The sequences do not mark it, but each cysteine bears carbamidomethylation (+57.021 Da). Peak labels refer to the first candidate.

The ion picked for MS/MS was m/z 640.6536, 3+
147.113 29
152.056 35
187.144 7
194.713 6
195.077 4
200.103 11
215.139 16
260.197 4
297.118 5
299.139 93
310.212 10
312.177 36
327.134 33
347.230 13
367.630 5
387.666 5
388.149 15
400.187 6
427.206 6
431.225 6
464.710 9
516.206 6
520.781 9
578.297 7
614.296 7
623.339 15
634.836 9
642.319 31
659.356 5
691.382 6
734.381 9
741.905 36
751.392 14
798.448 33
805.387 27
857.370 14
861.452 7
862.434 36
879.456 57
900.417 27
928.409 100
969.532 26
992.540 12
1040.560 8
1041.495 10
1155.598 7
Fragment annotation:
ion	m/z
y1 +K	147.113
y2 +L	260.197
y3 +S	347.230
y5 +FE	623.339
y5^2	312.177
y6 +Q	751.392
y7 +Q	879.456
y8 +I	992.540
b3 +ENR	400.187
b5 +VD	614.296
b7 +EN	857.370
b8 +A	928.409
b8^2	464.710
b9 +I	1041.495
y6-17	734.381
y7-18	861.452
y7-17	862.434
y7-18^2	431.225
b5-17^2	299.139
a8	900.417
Putative IDs:
* ENRVDENAIQQFESLK (0.99)
PTMs: none; Backbone bonds with an ion: 10 of 15; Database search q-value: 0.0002; Protein's organism: Caenorhabditis elegans; Neutral mass: 1918.939 Da

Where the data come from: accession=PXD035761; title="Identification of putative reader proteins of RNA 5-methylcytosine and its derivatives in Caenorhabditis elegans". Sample origin: Caenorhabditis elegans. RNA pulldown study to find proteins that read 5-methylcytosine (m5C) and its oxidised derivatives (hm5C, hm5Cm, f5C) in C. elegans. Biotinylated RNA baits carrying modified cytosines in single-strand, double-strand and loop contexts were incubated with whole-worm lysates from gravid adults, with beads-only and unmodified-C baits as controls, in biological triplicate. The sample: material: whole worm lysate, RNA bait pulldown; time: gravid adult; medium: NGM plates with E. coli HB101. Digest: trypsin. Tandem mass spectra were obtained on Q Exactive. Charge deconvolution was applied to those fragments whose charge was readable.